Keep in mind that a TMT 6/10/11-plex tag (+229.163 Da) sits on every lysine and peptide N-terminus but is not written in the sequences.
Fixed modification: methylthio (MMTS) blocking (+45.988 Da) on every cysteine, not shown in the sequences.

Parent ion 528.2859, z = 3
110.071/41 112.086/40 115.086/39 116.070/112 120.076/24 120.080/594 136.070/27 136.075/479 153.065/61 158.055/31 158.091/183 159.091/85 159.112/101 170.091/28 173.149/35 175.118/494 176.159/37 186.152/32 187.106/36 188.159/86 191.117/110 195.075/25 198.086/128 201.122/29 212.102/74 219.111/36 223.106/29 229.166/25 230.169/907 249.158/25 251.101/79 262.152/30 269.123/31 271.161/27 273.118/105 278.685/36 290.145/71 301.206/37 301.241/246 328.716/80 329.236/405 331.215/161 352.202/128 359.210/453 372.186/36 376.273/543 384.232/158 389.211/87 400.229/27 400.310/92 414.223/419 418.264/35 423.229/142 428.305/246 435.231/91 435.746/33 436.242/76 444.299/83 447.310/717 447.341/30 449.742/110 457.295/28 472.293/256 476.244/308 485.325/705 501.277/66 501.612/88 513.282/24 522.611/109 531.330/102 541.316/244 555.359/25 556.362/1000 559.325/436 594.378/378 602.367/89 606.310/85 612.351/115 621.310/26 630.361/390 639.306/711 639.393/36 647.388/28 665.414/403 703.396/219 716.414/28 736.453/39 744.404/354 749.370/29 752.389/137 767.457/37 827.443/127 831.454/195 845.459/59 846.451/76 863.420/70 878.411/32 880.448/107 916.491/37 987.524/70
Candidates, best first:
1. VVGAM(+15.99)QLYSVDR: 99%
Modifications: oxidation on M5; Molecular formula: C66[13C]4H116N17[15N]O21S; Monoisotopic mass: 1581.8388 Da; Cleavages seen: 11 of 11; Measured neutral mass: 1581.836 Da; Residues the ladder does not order: none
Annotation: 112.086 imm(R-NH3) | 136.075 imm(Y) | 158.091 y1-NH3 | 175.118 y1 | 230.169 intact tag | 273.118 y2-NH3 | 290.145 y2 | 301.241 a1 | 329.236 b1 | 372.186 y3-NH3 | 389.211 y3 | 400.310 a2 | 428.305 b2 | 476.244 y4 | 485.325 b3 | 522.611 p-NH3 3+ | 556.362 b4 | 639.306 y5 | 703.396 b5 | 752.389 y6 | 767.457 b6-CH4SO | 831.454 b6 | 863.420 y7-NH3 | 880.448 y7

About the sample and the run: Species listed for the study: Mus musculus and Rattus norvegicus. Digestion protease: trypsin. Note that the instrument was Q Exactive HF.